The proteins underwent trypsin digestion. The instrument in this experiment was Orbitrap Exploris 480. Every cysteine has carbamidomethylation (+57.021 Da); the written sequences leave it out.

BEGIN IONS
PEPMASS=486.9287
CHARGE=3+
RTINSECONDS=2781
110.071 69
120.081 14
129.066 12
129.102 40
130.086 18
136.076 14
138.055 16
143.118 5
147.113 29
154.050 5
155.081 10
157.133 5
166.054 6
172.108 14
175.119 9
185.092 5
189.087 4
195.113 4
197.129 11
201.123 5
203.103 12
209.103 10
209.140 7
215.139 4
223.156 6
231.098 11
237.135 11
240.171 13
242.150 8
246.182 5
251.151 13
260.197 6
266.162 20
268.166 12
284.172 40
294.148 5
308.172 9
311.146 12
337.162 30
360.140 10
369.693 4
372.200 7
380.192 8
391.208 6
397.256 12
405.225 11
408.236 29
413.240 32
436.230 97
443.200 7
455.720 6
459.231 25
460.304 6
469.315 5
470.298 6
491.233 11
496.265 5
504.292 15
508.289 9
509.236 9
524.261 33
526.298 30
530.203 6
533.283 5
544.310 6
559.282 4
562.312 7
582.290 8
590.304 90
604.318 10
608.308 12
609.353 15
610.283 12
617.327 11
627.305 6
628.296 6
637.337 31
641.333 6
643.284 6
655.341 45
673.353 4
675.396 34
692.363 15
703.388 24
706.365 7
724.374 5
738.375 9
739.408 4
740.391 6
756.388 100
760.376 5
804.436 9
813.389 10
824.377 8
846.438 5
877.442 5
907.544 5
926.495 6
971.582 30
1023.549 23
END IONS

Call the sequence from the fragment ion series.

In neutral form, the 3+ precursor at m/z 486.9287 has a mass of 1457.764 Da.

Stepping through the y ions from the C-terminus, beginning from water plus a proton (19.018):
y1 147.113: +128.095 = K
y2 284.172: +137.059 = H
y3 397.256: +113.084 = L/I
y4 526.298: +129.042 = E
y5 655.341: +129.043 = E
y6 756.388: +101.047 = T
y8 926.495: +170.107 = tentatively A + V, or G + L/I, order unknown
y9 1023.549: +97.054 = P
MH+ - last y ion: 435.22 = residues not identified by this step

b series, reading in from the N-terminus, initial value a proton (1.007):
b? 129.066: +128.059 = tentatively Q, or A + G, order unknown
b? 337.162: +208.096 = tentatively A + H, order unknown
b? 436.230: +99.068 = V
b? 533.283: +97.053 = P
b? 590.304: +57.021 = G
b? 703.388: +113.084 = L/I
b? 804.436: +101.048 = T

Putting the steps together: [gap 128.059][gap 208.096]VPGLTEELHK. This is not a full sequence. I and L are not distinguished.

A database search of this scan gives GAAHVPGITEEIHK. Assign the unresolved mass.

128.059 Da is GA, whose residues add up to 128.059.
208.096 Da is AH, whose residues add up to 208.096.
The whole peptide comes to 1457.763 Da, against 1457.764 measured.

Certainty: 0.99
Peak labels:
  756.388 y6
  436.230 b5
  590.304 b7
  110.071 immonium H
  655.341 y5
  129.102 y1-H2O
  284.172 y2
  675.396 a8
  526.298 y4
  337.162 b4
  147.113 y1
  408.236 a5
  703.388 b8
  1023.549 y9
  266.162 y2-H2O
  130.086 y1-NH3
  172.108 a3
  251.151 int. IH
  268.166 int. PGI
  397.256 y3
  129.066 b2
  203.103 int. TE-CO
  405.225 int. AHVP
  237.135 int. HV
  197.129 int. VP
  231.098 int. TE
  155.081 int. PG
  360.140 int. TEE
  209.103 int. AH
  738.375 y6-H2O
  508.289 y4-H2O
  509.236 int. EEIH
  804.436 b9
  308.172 int. AHV
  380.192 int. EIH
  562.312 a7
  209.140 int. HV-CO
  926.495 y8
  223.156 int. IH-CO
  391.208 int. HVPG
  533.283 b6
  215.139 int. IT
  369.693 y6-H2O 2+